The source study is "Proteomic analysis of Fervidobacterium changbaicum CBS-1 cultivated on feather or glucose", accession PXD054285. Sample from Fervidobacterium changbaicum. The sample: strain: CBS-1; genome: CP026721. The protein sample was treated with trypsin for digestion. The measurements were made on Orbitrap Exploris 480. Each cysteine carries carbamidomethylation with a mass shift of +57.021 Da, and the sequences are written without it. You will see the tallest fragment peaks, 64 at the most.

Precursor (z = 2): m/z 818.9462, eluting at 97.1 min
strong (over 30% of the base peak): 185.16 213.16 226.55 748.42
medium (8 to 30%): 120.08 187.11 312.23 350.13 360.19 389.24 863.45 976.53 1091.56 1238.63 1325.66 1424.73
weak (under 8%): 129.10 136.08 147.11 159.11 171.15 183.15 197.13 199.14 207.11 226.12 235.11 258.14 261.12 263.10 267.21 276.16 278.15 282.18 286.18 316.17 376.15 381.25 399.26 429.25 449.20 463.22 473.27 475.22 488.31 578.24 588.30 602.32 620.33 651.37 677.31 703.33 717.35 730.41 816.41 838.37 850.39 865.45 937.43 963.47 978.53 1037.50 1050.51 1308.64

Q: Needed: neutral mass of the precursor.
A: A neutral mass of 1635.878 Da follows from (m/z − 1.00728) × 2.

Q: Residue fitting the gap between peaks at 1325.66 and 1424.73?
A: The two peaks differ by 99.07; this matches valine (V), residue mass 99.07.

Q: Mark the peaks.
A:
imm F 120.08
y1-H2O 129.10
imm Y 136.08
y1 147.11
internal-VS-CO 159.11
internal-VV-CO 171.15
a2 185.16
internal-VS 187.11
internal-VV 199.14
internal-SF-CO 207.11
b2 213.16
internal-SF 235.11
y2-H2O 258.14
internal-PY 261.12
internal-FD 263.10
y2 276.16
internal-VVS 286.18
b3 312.23
internal-SFD 350.13
internal-PYV 360.19
internal-DPY 376.15
b4-H2O 381.25
y3 389.24
b4 399.26
internal-VSFD 449.20
internal-SFDI 463.22
internal-PYVL 473.27
internal-DPYV 475.22
y4 488.31
internal-PYVLE 602.32
y5 651.37
y6-H2O 730.41
y6 748.42
y7 863.45
y8 976.53
y9 1091.56
y10 1238.63
y11-NH3 1308.64
y11 1325.66
y12 1424.73

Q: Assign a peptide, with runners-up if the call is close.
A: IVVSFDIDPYVLEK
Conf.: almost certain, 99%
Close rivals: none found

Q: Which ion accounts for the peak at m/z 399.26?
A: m/z 399.26 is due to b4, that is, the first 4 residues (IVVS), charge 1+.

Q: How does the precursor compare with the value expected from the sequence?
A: The error is +1.1 ppm, given a calculated m/z of 818.9453.